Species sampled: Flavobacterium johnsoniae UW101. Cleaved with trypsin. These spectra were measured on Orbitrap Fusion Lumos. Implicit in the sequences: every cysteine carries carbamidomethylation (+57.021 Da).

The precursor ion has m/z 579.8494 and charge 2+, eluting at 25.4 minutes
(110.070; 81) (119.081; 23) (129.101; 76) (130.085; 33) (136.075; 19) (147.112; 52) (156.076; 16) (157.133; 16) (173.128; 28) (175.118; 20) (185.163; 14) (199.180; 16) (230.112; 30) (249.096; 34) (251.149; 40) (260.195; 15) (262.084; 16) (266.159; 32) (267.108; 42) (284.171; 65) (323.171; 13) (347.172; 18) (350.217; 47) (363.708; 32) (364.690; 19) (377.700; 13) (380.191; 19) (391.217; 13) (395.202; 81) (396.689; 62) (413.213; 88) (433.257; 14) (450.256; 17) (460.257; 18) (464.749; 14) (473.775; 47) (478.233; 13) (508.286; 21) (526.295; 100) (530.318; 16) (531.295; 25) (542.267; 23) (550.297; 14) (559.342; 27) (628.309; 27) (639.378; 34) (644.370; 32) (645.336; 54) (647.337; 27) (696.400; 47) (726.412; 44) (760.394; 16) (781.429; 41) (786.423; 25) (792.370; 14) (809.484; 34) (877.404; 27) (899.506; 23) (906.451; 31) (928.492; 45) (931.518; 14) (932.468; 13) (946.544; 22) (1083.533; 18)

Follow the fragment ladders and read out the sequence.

Given a precursor m/z of 579.8494 and a charge of 2+, the neutral mass equals 1157.684 Da.

We read the y series from the C-terminus, starting from water plus a proton (19.018):
y1 147.112: +128.094 = K
y2 260.195: +113.083 = L/I
y ion 559.342: +299.147 = a gap, perhaps L/I + W
y ion 696.400: +137.058 = H
y ion 809.484: +113.084 = L/I
y ion 946.544: +137.060 = H
From the final y ion to the full peptide (MH+): 212.15 = a gap, perhaps L/I + V

b series, N-terminal residue first, counted from a proton (1.007):
b ion 350.217: +349.210 = residues not identified by this step
b ion 786.423: +436.206 = residues not identified by this step
b ion 899.506: +113.083 = L/I
How far from the last b ion to MH+ minus water? 241.17 = a gap, perhaps K + L/I

b 786.423 plus y 559.342 differs from the neutral mass plus two protons by 186.07 = a gap, perhaps W, or A + D, or E + G

From these steps alone: [212.15 Da]HLH[186.07 Da]LLK. L is written for L/I.

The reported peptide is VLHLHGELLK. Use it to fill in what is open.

VL weighs 212.152, for the gap of 212.15.
GE weighs 186.064, for the gap of 186.07.
Whole peptide: calculated 1157.692 Da, measured 1157.684.

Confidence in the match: confident, 99%
Peak identities: 110.070 -> Imm-H; 129.101 -> y1-H2O; 130.085 -> y1-NH3; 147.112 -> y1; 185.163 -> a2; 260.195 -> y2; 350.217 -> b3; 450.256 -> b8 2+; 473.775 -> y8 2+; 530.318 -> y9 2+; 559.342 -> y5; 696.400 -> y6; 786.423 -> b7; 809.484 -> y7; 899.506 -> b8; 946.544 -> y8